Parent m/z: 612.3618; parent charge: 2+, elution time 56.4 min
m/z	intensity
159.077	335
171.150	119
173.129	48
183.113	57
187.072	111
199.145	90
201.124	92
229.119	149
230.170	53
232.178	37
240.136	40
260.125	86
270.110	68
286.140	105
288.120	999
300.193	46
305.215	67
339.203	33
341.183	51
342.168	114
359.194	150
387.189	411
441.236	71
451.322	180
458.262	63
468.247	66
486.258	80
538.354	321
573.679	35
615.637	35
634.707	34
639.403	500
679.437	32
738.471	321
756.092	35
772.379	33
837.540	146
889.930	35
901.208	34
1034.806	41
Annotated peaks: 451.322 is y1, 538.354 is y2, 639.403 is y3, 738.471 is y4, 837.540 is y5, 159.077 is b2, 288.120 is b3, 387.189 is b4, 486.258 is b5, 270.110 is b3-H2O, 468.247 is b5-H2O, 260.125 is a3, 359.194 is a4, 458.262 is a5, 171.150 is internal VV-CO, 173.129 is internal VT-CO, 183.113 is internal VT-H2O, 187.072 is internal GE, 199.145 is internal VV, 201.124 is internal VT, 229.119 is internal EV, 286.140 is internal GEV, 300.193 is internal VVT, 305.215 is cleaved tag
Top candidate: TGEVVVTSK[TMTpro] (firm, 99%)
Mods: a TMTpro tag on K9
Chemical formula: C47[13C]7H95N11[15N]2O18
Theoretical neutral mass: 1222.7094 Da
Matched intensity: 87%
Protein's organism: Mus musculus
Neutral mass: 1222.709 Da
Stretches of unproven order: T1-G2

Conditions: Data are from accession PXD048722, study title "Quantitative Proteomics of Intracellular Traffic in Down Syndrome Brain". The sample was prepared from Mus musculus. The sample: strain: Ts65Dn x B6C3F1 offspring; material: cerebral cortex synaptic fraction; extract: Triton-insoluble synaptic fraction. Protease: trypsin. Instrument of acquisition: Orbitrap Fusion.